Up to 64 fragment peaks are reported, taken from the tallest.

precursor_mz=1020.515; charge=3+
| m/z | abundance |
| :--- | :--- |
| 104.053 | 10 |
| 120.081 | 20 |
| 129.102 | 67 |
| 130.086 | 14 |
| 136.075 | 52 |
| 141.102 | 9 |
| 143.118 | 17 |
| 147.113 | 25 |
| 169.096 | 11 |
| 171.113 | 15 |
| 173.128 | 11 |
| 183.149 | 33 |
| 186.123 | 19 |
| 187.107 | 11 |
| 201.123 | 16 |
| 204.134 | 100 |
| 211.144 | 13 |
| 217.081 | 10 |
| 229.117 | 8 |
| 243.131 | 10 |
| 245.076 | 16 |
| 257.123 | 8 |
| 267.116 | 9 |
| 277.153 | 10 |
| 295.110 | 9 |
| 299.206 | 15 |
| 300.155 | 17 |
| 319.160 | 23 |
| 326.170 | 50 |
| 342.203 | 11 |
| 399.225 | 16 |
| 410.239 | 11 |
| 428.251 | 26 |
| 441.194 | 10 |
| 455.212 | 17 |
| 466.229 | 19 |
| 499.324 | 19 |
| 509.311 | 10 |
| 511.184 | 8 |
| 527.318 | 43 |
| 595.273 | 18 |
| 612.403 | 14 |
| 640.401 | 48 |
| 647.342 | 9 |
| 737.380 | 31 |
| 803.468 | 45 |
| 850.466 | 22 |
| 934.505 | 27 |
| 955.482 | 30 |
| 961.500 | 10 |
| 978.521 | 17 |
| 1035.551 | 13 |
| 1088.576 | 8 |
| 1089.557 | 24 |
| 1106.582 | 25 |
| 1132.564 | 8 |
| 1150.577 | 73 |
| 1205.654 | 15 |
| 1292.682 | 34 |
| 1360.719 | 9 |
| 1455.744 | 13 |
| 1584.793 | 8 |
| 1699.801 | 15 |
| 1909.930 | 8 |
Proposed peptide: KGLEVLYMTDPIDEYTVQQLKEFDGK
Confidence: 99%
Formula: C138H215N31O45S
Intensity explained: 87%
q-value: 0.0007
Neutral mass: 3058.523 Da
Order not fixed by the main ion series: K1-G2, P11-I12, T16-K21
Fragment annotation:
| m/z | ion |
|---|---|
| 104.053 | immonium M |
| 120.081 | immonium F |
| 129.102 | y1-H2O |
| 130.086 | y1-NH3 |
| 136.075 | immonium Y |
| 141.102 | b3-H2O^2 |
| 143.118 | internal-GL-CO |
| 147.113 | y1 |
| 169.096 | b2-NH3 |
| 171.113 | internal-GL |
| 173.128 | internal-TV-CO |
| 183.149 | internal-PI-CO |
| 186.123 | b2 |
| 187.107 | y2-NH3 |
| 201.123 | internal-TV |
| 204.134 | y2 |
| 211.144 | internal-PI |
| 217.081 | internal-TD |
| 229.117 | internal-EV |
| 243.131 | internal-LE |
| 245.076 | internal-DE |
| 257.123 | internal-QQ |
| 267.116 | internal-YM-CO |
| 277.153 | internal-LY |
| 295.110 | internal-YM |
| 299.206 | b3 |
| 300.155 | internal-GLE |
| 319.160 | y3 |
| 326.170 | internal-DPI |
| 342.203 | internal-LEV |
| 399.225 | internal-GLEV |
| 410.239 | b4-H2O |
| 428.251 | b4 |
| 441.194 | internal-DPID |
| 455.212 | internal-PIDE |
| 466.229 | y4 |
| 499.324 | a5 |
| 509.311 | b5-H2O |
| 511.184 | internal-YMTD |
| 527.318 | b5 |
| 595.273 | y5 |
| 612.403 | a6 |
| 640.401 | b6 |
| 803.468 | b7 |
| 934.505 | b8 |
| 955.482 | y16^2 |
| 1035.551 | b9 |
| 1132.564 | b10-H2O |
| 1150.577 | b10 |
| 1292.682 | y11 |
| 1360.719 | b12 |
| 1455.744 | y12 |
| 1584.793 | y13 |
| 1699.801 | y14 |

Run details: Organism: Prorocentrum donghaiense. Experimental condition: material: cells (field phytoplankton); setting: coastal sea, dinoflagellate bloom area; extract: tryptic peptides, high-pH reversed-phase fraction. Peptides were generated by digestion with trypsin. Instrument: Q Exactive HF, HCD.